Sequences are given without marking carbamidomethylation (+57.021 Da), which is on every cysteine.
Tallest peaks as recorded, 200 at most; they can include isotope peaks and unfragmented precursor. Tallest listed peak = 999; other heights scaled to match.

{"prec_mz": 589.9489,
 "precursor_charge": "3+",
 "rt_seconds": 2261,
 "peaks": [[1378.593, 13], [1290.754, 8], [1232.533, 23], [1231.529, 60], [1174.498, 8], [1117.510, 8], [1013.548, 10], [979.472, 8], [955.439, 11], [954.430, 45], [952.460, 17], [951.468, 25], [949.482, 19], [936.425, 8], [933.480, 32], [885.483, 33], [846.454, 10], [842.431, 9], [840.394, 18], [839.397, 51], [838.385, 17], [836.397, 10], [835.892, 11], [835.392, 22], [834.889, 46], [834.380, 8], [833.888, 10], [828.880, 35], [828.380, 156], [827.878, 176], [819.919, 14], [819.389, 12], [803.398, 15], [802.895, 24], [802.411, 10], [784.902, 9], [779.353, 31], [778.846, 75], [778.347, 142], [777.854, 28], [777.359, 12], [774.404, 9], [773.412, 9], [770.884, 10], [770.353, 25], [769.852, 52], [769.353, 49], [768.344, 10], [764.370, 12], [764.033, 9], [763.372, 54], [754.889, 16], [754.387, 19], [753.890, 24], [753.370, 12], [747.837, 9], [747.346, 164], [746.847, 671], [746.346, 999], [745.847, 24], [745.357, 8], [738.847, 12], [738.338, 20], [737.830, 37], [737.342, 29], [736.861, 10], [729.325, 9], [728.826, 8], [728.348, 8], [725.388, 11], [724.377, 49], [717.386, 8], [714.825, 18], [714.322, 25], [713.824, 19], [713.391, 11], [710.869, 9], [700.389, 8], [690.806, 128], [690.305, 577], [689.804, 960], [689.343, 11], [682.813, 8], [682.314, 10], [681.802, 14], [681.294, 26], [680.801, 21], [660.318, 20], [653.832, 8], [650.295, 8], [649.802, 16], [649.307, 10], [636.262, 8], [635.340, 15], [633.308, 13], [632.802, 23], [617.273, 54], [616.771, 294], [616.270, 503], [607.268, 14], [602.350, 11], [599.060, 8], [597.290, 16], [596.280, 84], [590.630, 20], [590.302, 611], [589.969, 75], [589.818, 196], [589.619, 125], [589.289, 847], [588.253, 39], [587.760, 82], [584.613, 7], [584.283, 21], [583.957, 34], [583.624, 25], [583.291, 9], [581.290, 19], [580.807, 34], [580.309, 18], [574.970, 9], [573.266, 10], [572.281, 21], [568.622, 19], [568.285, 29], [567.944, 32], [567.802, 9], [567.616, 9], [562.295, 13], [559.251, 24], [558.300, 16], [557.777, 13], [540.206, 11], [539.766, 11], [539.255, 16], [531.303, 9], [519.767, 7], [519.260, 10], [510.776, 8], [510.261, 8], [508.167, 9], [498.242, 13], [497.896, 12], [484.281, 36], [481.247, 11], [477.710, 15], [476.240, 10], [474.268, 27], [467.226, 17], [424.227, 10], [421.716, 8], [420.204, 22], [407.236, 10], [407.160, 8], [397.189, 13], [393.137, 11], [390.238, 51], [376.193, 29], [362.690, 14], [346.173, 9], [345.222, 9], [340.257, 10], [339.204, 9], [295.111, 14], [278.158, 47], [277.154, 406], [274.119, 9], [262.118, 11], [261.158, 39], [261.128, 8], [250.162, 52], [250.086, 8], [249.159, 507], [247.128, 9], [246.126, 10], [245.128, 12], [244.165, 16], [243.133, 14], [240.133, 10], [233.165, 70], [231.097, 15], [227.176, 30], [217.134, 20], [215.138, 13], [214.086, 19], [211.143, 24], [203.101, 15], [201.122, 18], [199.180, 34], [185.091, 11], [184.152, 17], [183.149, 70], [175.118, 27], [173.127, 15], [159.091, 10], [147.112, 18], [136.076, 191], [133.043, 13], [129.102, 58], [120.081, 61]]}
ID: LYIFGGYDDKGYSNR
ID confidence: 99%
Modifications: none; Molecular formula: C81H114N20O25; Calculated mass: 1766.8264 Da; Precursor mass error: -0.9 ppm; Cleavages seen: 13 of 14; Observed mass: 1766.825 Da; Order taken from the database: S13-N14
Identified fragments:
* 175.118 = y1
* 376.193 = y3
* 539.255 = y4
* 596.280 = y5
* 724.377 = y6
* 362.690 = y6^2
* 839.397 = y7
* 420.204 = y7^2
* 954.430 = y8
* 477.710 = y8^2
* 559.251 = y9^2
* 1174.498 = y10
* 587.760 = y10^2
* 1231.529 = y11
* 616.270 = y11^2
* 1378.593 = y12
* 689.804 = y12^2
* 746.346 = y13^2
* 497.896 = y13^3
* 827.878 = y14^2
* 277.154 = b2
* 390.238 = b3
* 261.128 = y4-18^2
* 936.425 = y8-18
* 607.268 = y11-18^2
* 680.801 = y12-18^2
* 681.294 = y12-17^2
* 737.342 = y13-18^2
* 737.830 = y13-17^2
* 249.159 = a2
* 233.165 = IF-28 internal
* 261.158 = IF internal
* 262.118 = FGG internal
* 393.137 = GGYD internal
* 481.247 = YIFG internal
* 120.081 = immonium F
* 136.076 = immonium Y
* 250.162 = a2+i
* 278.158 = b2+i
* 616.771 = y11^2+i
* 617.273 = y11^2+2i
* 690.305 = y12^2+i
* 690.806 = y12^2+2i
* 738.338 = y13-17^2+i
* 746.847 = y13^2+i
* 747.346 = y13^2+2i
* 828.380 = y14^2+i
* 828.880 = y14^2+2i
* 840.394 = y7+i
* 955.439 = y8+i
* 1232.533 = y11+i

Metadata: Sample conditions: run type: standard. MS/MS fragmentation: HCD. Sample: chemically synthesised peptides.